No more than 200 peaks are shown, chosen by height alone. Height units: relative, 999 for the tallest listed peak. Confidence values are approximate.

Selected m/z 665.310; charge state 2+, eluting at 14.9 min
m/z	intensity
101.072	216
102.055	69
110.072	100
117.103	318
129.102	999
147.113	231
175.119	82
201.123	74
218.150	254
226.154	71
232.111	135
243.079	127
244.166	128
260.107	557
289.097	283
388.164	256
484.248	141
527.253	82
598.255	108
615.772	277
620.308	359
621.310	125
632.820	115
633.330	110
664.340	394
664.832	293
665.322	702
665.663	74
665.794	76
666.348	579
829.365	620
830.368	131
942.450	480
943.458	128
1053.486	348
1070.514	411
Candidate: VC(cam)QLTEDHEAK
Match confidence: 0.99
Modified residues: carbamidomethylation on C2
Chemical formula: C54H88N16O21S
Monoisotopic mass: 1328.6031 Da
Intensity explained: 61%
Backbone bonds with an ion: 7 of 10
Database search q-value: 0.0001
From protein: SPARC/Testican calcium-binding domain-containing protein (100120743, A0A7M7QVK5)
Residues: 85-95
Precursor neutral mass: 1328.605 Da
Order not fixed by the main ion series: T5-D7, H8-E9
Identified fragments: imm Q = 101.07, imm E = 102.06, imm H = 110.07, y(1)-H2O = 129.10, y(1) = 147.11, y(2)-NH3 = 201.12, y(2) = 218.15, a(2) = 232.11, b(2) = 260.11, int C(cam)Q = 289.10, b(3) = 388.16, y(4) = 484.25, y(9)-NH3++ = 527.25, y(10)++ = 615.77, y(7) = 829.37, y(7) M+1 = 830.37, y(8) = 942.45, y(8) M+1 = 943.46, y(9)-NH3 = 1053.49, y(9) = 1070.51

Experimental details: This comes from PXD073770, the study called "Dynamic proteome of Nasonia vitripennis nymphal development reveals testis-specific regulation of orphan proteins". The material is from Nasonia vitripennis. Protein cleavage by trypsin. Measured on Q Exactive HF.